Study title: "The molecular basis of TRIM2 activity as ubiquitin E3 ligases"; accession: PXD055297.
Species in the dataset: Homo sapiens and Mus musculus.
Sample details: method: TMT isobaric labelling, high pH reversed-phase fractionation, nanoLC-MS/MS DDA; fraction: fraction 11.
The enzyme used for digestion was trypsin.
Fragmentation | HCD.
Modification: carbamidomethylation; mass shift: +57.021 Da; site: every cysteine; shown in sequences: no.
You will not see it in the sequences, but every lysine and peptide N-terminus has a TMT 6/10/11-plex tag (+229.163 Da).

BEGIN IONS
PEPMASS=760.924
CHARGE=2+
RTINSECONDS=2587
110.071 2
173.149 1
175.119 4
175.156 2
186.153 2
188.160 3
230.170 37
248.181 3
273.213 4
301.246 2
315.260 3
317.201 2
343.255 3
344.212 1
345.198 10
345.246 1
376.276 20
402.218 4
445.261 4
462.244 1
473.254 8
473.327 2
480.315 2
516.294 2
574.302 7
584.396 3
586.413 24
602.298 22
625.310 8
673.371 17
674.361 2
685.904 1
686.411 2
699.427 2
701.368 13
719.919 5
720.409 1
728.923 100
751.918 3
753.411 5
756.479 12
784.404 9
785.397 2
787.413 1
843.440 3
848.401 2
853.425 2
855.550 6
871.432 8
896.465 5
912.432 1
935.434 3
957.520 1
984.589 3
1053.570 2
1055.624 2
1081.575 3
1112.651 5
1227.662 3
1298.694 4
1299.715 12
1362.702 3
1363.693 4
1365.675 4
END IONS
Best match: DGAEVM(ox)SPLK
Probability correct: 99%
Chemical formula: C60[13C]8H115N13[15N]2O21S; Measured neutral mass: 1519.833 Da; Residues whose order the peaks leave open: P8-L9
Matched peaks: whole tag at 230.170, a1 at 317.201, b1 at 345.198, y1 at 376.276, b2 at 402.218, a3 at 445.261, b3 at 473.254, a4 at 574.302, y3 at 586.413, b4 at 602.298, a5 at 673.371, b5 at 701.368, precursor-64(2+) at 728.923, precursor-18(2+) at 751.918, y5-64 at 756.479, b6-64 at 784.404, b6 at 848.401, y6-64 at 855.550, b7-64 at 871.432, b7 at 935.434, y7-64 at 984.589, y8-64 at 1055.624, b9-64 at 1081.575, y9-64 at 1112.651